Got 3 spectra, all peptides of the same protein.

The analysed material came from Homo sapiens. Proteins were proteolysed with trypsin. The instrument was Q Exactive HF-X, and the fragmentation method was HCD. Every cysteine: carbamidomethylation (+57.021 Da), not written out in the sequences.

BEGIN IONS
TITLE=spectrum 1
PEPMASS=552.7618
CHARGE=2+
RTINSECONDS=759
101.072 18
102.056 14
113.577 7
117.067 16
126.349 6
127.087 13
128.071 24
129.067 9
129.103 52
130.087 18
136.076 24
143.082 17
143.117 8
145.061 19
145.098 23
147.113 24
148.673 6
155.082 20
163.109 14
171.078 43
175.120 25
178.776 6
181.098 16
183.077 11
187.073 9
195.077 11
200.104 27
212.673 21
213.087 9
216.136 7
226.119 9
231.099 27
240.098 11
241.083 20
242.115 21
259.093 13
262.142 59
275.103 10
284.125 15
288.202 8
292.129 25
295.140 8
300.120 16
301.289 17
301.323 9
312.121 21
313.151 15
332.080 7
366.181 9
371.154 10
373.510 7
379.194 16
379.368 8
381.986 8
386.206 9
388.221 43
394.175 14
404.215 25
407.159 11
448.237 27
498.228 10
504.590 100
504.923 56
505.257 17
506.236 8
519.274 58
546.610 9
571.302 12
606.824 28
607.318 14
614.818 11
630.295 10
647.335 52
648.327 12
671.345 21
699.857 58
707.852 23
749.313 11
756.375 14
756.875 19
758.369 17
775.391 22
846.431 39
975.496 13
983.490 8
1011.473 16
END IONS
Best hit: EEAQQACLR (99%)
Fragment assignments: {"519.274": "y_4", "647.335": "y_5", "846.431": "y_7", "231.099": "a_2", "448.237": "y_3", "175.120": "y_1", "775.391": "y_6", "312.121": "b_3-H2O", "241.083": "b_2-H2O", "101.072": "immonium Q", "758.369": "y_6-NH3", "102.056": "a_1", "259.093": "b_2", "288.202": "y_2"}

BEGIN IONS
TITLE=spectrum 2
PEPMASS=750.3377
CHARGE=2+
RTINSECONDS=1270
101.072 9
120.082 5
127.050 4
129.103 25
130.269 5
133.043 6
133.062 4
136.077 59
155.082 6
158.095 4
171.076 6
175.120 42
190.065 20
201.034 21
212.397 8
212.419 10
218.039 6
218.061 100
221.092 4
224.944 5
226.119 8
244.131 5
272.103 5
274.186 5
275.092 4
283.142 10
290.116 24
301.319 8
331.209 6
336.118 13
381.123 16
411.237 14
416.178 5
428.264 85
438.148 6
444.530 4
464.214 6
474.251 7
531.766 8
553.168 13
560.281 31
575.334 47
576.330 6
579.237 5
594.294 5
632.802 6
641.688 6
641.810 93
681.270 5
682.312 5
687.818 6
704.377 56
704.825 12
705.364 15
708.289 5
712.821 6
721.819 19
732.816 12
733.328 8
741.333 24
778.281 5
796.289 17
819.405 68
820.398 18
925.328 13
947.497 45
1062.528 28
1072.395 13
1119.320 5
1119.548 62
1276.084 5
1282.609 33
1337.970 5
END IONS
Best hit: GCYGDKDEFPGVR (99%)
Fragment assignments: {"218.061": "b_2", "641.810": "y_11^2+", "428.264": "y_4", "819.405": "y_7", "1119.548": "y_10", "136.077": "immonium Y", "704.377": "y_6", "575.334": "y_5", "947.497": "y_8", "175.120": "y_1", "1282.609": "y_11", "560.281": "y_10^2+", "1062.528": "y_9", "741.333": "p-H2O^2+", "190.065": "a_2", "721.819": "y_12^2+", "796.289": "b_7", "381.123": "b_3", "411.237": "y_4-NH3", "1072.395": "b_9", "925.328": "b_8", "336.118": "YGD internal", "553.168": "b_5", "531.766": "y_9^2+", "474.251": "y_8^2+", "331.209": "y_3", "712.821": "y_12-H2O^2+", "464.214": "YGDK internal", "133.043": "immonium C(cam)", "438.148": "b_4", "155.082": "PG internal", "632.802": "y_11-H2O^2+", "681.270": "b_6", "416.178": "GDKD internal", "120.082": "immonium F", "244.131": "DK internal", "778.281": "b_7-H2O", "274.186": "y_2", "221.092": "YG internal", "158.095": "y_1-NH3"}

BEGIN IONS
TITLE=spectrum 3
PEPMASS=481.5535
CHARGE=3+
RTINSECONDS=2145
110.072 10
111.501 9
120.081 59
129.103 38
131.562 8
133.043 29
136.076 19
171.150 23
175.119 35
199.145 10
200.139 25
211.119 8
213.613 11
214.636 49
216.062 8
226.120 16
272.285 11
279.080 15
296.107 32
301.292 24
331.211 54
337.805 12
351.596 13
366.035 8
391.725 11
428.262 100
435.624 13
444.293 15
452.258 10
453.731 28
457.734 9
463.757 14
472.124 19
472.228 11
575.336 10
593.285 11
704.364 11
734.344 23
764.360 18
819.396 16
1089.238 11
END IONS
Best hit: CYGDKDEFPGVR (99%)
Fragment assignments: {"428.262": "y_4", "120.081": "immonium F", "331.211": "y_3", "214.636": "y_4^2+", "175.119": "y_1", "296.107": "a_2", "133.043": "a_1", "136.076": "immonium Y", "819.396": "y_7", "704.364": "y_6", "575.336": "y_5"}

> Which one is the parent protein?
Aggrecan core protein (ACAN, P16112).